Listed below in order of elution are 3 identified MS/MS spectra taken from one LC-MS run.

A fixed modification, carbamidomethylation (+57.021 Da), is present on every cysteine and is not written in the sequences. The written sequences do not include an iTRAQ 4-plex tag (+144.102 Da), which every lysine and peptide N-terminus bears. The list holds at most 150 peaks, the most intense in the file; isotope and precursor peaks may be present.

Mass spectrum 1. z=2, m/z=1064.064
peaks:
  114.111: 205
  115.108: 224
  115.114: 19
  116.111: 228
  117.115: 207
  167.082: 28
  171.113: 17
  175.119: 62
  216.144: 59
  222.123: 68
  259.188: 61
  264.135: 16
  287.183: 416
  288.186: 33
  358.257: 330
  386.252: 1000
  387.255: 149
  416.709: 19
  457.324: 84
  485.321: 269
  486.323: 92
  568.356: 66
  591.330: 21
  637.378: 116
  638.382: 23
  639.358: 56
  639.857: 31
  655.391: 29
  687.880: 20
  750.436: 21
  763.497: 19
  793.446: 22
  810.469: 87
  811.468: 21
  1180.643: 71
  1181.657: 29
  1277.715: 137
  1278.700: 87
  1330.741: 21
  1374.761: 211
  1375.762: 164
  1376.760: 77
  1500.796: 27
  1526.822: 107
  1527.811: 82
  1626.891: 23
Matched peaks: 175.119 [y1+ +R] | 810.469 [y5+] | 1277.715 [y10+] | 639.358 [y10++] | 1374.761 [y11+ +P] | 687.880 [y11++] | 216.144 [b1+ +A] | 287.183 [b2+ +A] | 386.252 [b3+ +V] | 485.321 [b4+ +V] | 793.446 [y5-NH3+] | 568.356 [b5-H2O+] | 655.391 [b6-H3PO4+] | 259.188 [a2+] | 358.257 [a3+] | 457.324 [a4+] | 171.113 [internal AV] | 114.111 [reporter] | 115.108 [reporter] | 115.114 [reporter] | 116.111 [reporter] | 117.115 [reporter] | 288.186 [b2+ isotope] | 387.255 [b3+ isotope] | 486.323 [b4+ isotope] | 639.857 [y10++ isotope] | 811.468 [y5+ isotope] | 1375.762 [y11+ isotope] | 1376.760 [y11+ 2nd isotope]
Putative IDs: {"AAVVTS(+79.97)PPPTTAPHKER": "probable, 85%", "AAVVT(+79.97)SPPPTTAPHKER": "unlikely, 10%"}
Molecular formula: C85[13C]6H152N25[15N]2O29P
Bonds covered: 8 of 16
From protein: Alpha-adducin (Add1, Q9QYC0)
Organism: Mus musculus
Residues whose order the peaks leave open: T5-S6, P8-A12, P13-E16

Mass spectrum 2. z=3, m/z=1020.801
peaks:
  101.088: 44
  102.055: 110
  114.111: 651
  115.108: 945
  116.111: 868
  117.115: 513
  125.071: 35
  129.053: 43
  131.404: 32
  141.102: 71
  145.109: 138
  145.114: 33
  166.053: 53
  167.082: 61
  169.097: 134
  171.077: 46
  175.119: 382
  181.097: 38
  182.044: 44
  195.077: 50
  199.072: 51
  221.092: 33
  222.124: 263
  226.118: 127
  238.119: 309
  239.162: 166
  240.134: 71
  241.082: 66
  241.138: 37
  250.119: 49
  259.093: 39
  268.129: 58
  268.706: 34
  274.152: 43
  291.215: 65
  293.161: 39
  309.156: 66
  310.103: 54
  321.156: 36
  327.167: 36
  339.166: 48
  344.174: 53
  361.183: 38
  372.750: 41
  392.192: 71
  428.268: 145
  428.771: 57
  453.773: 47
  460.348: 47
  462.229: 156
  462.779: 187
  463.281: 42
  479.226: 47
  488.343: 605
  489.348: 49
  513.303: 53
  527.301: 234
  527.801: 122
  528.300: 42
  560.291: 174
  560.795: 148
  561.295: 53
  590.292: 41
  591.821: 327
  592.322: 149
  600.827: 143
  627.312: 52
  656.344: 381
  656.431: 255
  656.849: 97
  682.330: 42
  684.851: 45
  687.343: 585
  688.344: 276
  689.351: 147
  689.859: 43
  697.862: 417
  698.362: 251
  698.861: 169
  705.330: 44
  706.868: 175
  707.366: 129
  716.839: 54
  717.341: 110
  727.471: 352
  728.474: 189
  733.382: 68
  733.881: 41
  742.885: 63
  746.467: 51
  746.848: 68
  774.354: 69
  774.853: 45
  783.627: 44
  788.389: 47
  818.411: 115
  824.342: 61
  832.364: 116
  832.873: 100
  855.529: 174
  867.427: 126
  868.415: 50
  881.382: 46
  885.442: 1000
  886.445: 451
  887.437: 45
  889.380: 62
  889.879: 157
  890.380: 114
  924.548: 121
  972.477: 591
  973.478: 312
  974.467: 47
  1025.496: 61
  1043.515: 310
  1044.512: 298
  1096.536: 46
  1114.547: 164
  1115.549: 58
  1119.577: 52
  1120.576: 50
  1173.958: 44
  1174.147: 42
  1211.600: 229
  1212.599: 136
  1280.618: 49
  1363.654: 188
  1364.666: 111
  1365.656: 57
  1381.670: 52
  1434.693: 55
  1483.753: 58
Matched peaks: 175.119 [y1+ +R] | 462.229 [y4+ +SAE] | 590.292 [y5+ +Q] | 687.343 [y6+ +P] | 344.174 [y6++] | 788.389 [y7+ +T] | 885.442 [y8+ +P] | 972.477 [y9+ +S] | 1043.515 [y10+ +A] | 1114.547 [y11+ +A] | 1211.600 [y12+ +P] | 488.343 [b2+ +AK] | 656.431 [b4+ +PA] | 727.471 [b5+ +A] | 855.529 [b6+ +Q] | 428.268 [b6++] | 1280.618 [b9+ +S(+79.97)EE] | 705.330 [b10++ +E] | 867.427 [y8-H2O+] | 868.415 [y8-NH3+] | 1025.496 [y10-H2O+] | 1096.536 [y11-H2O+] | 1381.670 [y14-H3PO4+] | 924.548 [b7-H3PO4+] | 462.779 [b7-H3PO4++] | 527.301 [b8-H3PO4++] | 591.821 [b9-H3PO4++] | 656.344 [b10-H3PO4++] | 706.868 [b11-H3PO4++] | 746.848 [b11-H2O++] | 1483.753 [b12-H3PO4+] | 460.348 [a2+] | 141.102 [internal PA-CO] | 169.097 [internal PA] | 226.118 [internal PQ] | 240.134 [internal PAA] | 241.082 [internal EE-H2O] | 259.093 [internal EE] | 309.156 [internal TPQ-H2O] | 327.167 [internal TPQ] | 102.055 [immonium E] | 145.109 [whole tag] | 114.111 [reporter] | 115.108 [reporter] | 116.111 [reporter] | 117.115 [reporter] | 428.771 [b6++ isotope] | 463.281 [b7-H3PO4++ isotope] | 489.348 [b2+ isotope] | 527.801 [b8-H3PO4++ isotope] | 528.300 [b8-H3PO4++ 2nd isotope] | 592.322 [b9-H3PO4++ isotope] | 656.849 [b10-H3PO4++ isotope] | 688.344 [y6+ isotope] | 689.351 [y6+ 2nd isotope] | 707.366 [b11-H3PO4++ isotope] | 728.474 [b5+ isotope] | 886.445 [y8+ isotope] | 973.478 [y9+ isotope] | 1044.512 [y10+ isotope] | 1115.549 [y11+ isotope] | 1212.599 [y12+ isotope]
Putative IDs: {"AKPAAQS(+79.97)EEETATS(+79.97)PAASPTPQSAER": "probable, 95%", "AKPAAQS(+79.97)EEETAT(+79.97)SPAASPTPQSAER": "unlikely, 5%"}
Molecular formula: C115[13C]6H200N34[15N]2O52P2
Bonds covered: 16 of 25
From protein: Eukaryotic translation initiation factor 3 subunit B (Eif3b, Q8JZQ9)
Organism: Mus musculus
Residues whose order the peaks leave open: A1-K2, P3-A4, S7-E9, T11-S14, S23-E25

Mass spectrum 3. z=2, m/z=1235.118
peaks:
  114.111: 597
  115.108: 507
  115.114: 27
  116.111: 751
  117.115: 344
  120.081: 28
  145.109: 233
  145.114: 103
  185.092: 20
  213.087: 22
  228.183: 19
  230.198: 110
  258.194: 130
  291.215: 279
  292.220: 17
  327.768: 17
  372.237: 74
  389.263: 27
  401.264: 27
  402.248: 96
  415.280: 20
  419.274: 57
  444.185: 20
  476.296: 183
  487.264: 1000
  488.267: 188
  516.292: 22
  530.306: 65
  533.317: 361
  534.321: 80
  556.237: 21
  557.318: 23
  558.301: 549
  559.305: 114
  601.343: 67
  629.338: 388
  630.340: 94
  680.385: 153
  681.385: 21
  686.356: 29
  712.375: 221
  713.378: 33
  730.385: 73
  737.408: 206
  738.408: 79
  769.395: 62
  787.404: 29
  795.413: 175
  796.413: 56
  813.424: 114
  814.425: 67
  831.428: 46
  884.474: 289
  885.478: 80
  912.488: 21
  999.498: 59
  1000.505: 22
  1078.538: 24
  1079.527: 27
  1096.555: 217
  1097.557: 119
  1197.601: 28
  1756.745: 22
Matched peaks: 291.215 [y1+ +K] | 419.274 [y2+ +Q] | 476.296 [y3+ +G] | 533.317 [y4+ +G] | 680.385 [y5+ +F] | 737.408 [y6+ +G] | 884.474 [y7+ +F] | 999.498 [y8+ +D] | 1096.555 [y9+ +P] | 1197.601 [y10+ +T] | 258.194 [b1+ +I] | 372.237 [b3+ +GG] | 487.264 [b4+ +D] | 558.301 [b5+ +A] | 629.338 [b6+ +A] | 730.385 [b7+ +T] | 831.428 [b8+ +T] | 401.264 [y2-H2O+] | 402.248 [y2-NH3+] | 516.292 [y4-NH3+] | 1078.538 [y9-H2O+] | 1079.527 [y9-NH3+] | 712.375 [b7-H2O+] | 813.424 [b8-H2O+] | 912.488 [b9-H2O+] | 230.198 [a1+] | 530.306 [a5+] | 601.343 [a6+] | 185.092 [internal PD-CO] | 213.087 [internal PD] | 444.185 [internal NNNT] | 120.081 [immonium F] | 145.109 [whole tag] | 114.111 [reporter] | 115.108 [reporter] | 115.114 [reporter] | 116.111 [reporter] | 117.115 [reporter] | 292.220 [y1+ isotope] | 488.267 [b4+ isotope] | 534.321 [y4+ isotope] | 559.305 [b5+ isotope] | 630.340 [b6+ isotope] | 681.385 [y5+ isotope] | 713.378 [b7-H2O+ isotope] | 738.408 [y6+ isotope] | 814.425 [b8-H2O+ isotope] | 885.478 [y7+ isotope] | 1000.505 [y8+ isotope] | 1097.557 [y9+ isotope]
Putative IDs: {"IGGDAATTVNNNTPDFGFGGQK": "confident, 99%"}
Molecular formula: C101[13C]6H165N29[15N]2O36
Bonds covered: 17 of 21
From protein: Far upstream element-binding protein 2 (Khsrp, Q3U0V1)
Organism: Mus musculus
Residues whose order the peaks leave open: V9-N12

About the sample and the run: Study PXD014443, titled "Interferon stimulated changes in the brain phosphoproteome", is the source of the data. Biological source: Mus musculus. Proteins were proteolysed with trypsin. Note that the instrument was Q Exactive.